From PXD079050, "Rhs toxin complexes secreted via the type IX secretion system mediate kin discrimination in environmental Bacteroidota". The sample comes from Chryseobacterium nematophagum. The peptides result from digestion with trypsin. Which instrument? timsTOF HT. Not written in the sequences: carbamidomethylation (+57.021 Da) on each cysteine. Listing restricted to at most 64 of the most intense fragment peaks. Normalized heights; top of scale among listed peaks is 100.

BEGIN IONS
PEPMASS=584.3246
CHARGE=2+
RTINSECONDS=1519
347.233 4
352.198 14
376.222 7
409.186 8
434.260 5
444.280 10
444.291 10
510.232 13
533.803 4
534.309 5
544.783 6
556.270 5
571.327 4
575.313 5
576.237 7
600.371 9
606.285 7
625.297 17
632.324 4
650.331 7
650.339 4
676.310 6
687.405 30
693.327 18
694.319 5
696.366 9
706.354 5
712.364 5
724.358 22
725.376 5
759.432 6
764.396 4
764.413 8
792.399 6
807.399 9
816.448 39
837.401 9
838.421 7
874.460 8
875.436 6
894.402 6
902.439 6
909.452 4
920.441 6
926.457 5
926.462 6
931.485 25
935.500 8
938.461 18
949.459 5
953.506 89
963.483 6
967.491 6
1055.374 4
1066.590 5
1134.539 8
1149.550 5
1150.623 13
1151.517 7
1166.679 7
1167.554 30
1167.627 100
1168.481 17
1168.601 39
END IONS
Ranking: {"TLHESGVPSLK": "confident"}
Monoisotopic mass: 1166.6295 Da
Error: +4.4 ppm
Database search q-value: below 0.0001
Neutral mass: 1166.635 Da
Order not fixed by the main ion series: S9-K11
Ions assigned: 953.506 = y9 | 816.448 = y8 | 687.405 = y7 | 724.358 = b7 | 625.297 = b6 | 352.198 = b3 | 444.280 = y4 | 696.366 = a7 | 600.371 = y6 | 935.500 = y9-H2O | 575.313 = parent-H2O²⁺ | 706.354 = b7-H2O | 1066.590 = y10 | 347.233 = y3 | 533.803 = y10²⁺